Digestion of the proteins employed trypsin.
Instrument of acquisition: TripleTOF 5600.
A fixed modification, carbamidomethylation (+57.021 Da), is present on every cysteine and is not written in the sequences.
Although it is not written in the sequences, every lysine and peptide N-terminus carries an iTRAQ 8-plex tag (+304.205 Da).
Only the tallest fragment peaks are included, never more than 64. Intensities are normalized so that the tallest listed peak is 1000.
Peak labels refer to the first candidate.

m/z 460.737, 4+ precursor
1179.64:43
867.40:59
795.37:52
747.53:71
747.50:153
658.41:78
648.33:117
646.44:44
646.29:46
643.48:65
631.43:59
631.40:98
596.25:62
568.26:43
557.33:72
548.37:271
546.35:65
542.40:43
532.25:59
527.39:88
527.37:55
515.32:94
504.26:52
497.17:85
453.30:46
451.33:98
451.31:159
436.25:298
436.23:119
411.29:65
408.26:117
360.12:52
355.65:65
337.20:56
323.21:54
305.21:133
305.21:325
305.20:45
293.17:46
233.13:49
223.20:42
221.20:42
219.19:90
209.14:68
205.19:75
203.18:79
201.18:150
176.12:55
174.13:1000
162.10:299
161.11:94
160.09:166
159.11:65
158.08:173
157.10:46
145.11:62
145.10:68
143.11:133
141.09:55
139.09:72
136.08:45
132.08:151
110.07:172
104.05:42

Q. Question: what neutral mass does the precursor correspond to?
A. In daltons, 1838.919, from (m/z − 1.00728) × 4.

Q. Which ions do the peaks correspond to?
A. 451.31: y1 +K; 548.37: y2 +P; 436.25: b1 +M; 648.33: b3 +PD; 795.37: b4 +M[+15.9949]; 631.40: y3-CH4SO; 408.26: a1; 104.05: M immonium; 110.07: H immonium

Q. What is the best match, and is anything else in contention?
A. MPDM[+15.9949]HVNM[+15.9949]PK (0.99)

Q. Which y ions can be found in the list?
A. y1 and y2.